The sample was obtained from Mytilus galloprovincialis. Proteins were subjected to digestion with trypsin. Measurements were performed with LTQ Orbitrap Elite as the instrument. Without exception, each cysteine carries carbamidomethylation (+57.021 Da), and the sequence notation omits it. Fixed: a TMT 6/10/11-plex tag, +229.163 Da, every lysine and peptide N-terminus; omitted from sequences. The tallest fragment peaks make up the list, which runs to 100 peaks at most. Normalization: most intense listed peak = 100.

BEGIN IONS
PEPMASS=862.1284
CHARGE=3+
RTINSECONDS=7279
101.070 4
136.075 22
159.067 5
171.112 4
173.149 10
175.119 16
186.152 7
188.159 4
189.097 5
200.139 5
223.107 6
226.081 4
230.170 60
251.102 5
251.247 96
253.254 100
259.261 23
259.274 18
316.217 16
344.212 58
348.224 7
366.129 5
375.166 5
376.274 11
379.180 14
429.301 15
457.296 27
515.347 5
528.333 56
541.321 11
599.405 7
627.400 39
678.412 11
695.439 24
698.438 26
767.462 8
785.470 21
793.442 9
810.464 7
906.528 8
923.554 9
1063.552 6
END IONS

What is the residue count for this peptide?
18 residues in total.

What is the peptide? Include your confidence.
* NIAVASYDENNQILDYKR | 99%

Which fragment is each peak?
ion	m/z
Imm-Q	101.070
Imm-Y	136.075
AV internal	171.112
y1	175.119
SY-CO internal	223.107
whole tag	230.170
SY internal	251.102
a1	316.217
b1	344.212
y3^2	348.224
SYD internal	366.129
a2	429.301
b2	457.296
y2-NH3	515.347
b3	528.333
a4	599.405
b4	627.400
y3-NH3	678.412
y3	695.439
b5	698.438
b6-H2O	767.462
b6	785.470
y4-NH3	793.442
y4	810.464
y5-NH3	906.528
y5	923.554
b8	1063.552

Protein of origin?
Hemicentin (MGAL_10B080493, A0A8B6D6P0), residues 1917 to 1934.

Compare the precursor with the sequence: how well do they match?
By calculation the m/z is 862.1306, which means an error of -2.5 ppm.

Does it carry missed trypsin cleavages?
1, namely after K17.

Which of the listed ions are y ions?
y1, y3, y4 and y5.